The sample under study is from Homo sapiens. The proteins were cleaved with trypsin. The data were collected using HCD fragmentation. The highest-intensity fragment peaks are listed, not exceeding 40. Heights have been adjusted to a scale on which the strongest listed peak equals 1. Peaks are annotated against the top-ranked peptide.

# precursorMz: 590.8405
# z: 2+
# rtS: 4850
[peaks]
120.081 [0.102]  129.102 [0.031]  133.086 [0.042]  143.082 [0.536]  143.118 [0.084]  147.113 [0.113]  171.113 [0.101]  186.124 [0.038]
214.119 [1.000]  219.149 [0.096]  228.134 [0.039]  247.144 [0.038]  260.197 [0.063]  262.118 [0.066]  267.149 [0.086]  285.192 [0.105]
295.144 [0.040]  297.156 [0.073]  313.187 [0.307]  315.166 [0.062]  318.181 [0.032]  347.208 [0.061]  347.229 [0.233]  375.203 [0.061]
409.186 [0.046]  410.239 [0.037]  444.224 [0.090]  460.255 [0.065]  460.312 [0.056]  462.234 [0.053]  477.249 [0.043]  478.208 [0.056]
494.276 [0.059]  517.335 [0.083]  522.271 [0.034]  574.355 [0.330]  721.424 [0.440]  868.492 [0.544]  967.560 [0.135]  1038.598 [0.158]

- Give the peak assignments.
  y1 +K: 147.11
y2 +I: 260.20
y3 +S: 347.23
y4 +L: 460.31
y5 +G: 517.34
y6 +G: 574.36
y7 +F: 721.42
y8 +F: 868.49
y9 +V: 967.56
y10 +A: 1038.60
b1 +[Carbamyl]-V: 143.08
b2 +A: 214.12
b3 +V: 313.19
b4 +F: 460.26
y1-H2O: 129.10
a2: 186.12
a3: 285.19
AV-CO internal: 143.12
AV internal: 171.11
VF-CO internal: 219.15
GGL internal: 228.13
VF internal: 247.14
FGG internal: 262.12
FF-CO internal: 267.15
FF internal: 295.14
GGLS internal: 315.17
AVF internal: 318.18
FGGL internal: 375.20
FFGG internal: 409.19
immonium F: 120.08

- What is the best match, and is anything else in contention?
  [Carbamyl]-VAVFFGGLSIK - 0.99

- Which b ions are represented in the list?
  b1, b2, b3 and b4.

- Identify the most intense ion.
  mz=214.119; ion=b2; description=the first 2 residues (VA), charge 1+